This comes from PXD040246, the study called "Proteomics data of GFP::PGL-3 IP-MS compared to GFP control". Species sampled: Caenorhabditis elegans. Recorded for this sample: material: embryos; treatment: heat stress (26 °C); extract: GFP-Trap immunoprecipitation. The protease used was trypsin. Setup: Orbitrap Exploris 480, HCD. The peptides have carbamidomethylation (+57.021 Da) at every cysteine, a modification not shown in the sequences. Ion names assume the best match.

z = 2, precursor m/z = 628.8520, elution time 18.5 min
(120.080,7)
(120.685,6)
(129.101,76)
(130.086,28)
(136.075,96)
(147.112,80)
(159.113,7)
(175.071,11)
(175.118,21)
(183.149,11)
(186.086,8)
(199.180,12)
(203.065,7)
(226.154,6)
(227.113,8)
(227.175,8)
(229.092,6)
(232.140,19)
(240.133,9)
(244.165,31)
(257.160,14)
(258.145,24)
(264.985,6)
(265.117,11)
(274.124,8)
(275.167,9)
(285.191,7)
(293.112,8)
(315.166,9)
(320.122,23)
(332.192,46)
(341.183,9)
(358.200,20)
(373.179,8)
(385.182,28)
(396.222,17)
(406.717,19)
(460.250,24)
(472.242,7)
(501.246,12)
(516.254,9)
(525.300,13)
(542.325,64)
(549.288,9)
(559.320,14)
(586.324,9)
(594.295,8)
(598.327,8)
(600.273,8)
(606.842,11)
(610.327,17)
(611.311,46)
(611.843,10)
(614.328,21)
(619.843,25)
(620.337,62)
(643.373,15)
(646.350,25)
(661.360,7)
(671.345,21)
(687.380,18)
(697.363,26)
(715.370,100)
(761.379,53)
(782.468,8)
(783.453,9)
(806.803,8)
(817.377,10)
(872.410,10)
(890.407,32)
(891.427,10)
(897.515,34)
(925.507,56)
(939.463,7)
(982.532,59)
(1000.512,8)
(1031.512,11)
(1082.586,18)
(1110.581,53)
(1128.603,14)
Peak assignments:
* 147.11 = y1
* 275.17 = y2
* 332.19 = y3
* 542.33 = y5
* 643.37 = y6
* 373.18 = b3
* 501.25 = b4
* 614.33 = b5
* 715.37 = b6
* 406.72 = b7^2+
* 925.51 = b8
* 982.53 = b9
* 1110.58 = b10
* 129.10 = y1-18
* 130.09 = y1-17
* 257.16 = y2-18
* 258.15 = y2-17
* 315.17 = y3-17
* 525.30 = y5-17
* 227.11 = b2-17
* 697.36 = b6-18
* 586.32 = a5
* 897.52 = a8
* 1082.59 = a10
* 619.84 = precursor-18^2+
* 620.34 = precursor-17^2+
* 186.09 = internal GQ
* 396.22 = internal PLGQ
Call: SREQLTPLGQK [99%]
Mods: none | Precursor error: +0.8 ppm | Explained intensity: 53% | Backbone bonds with an ion: 8 of 10 | Species: Caenorhabditis elegans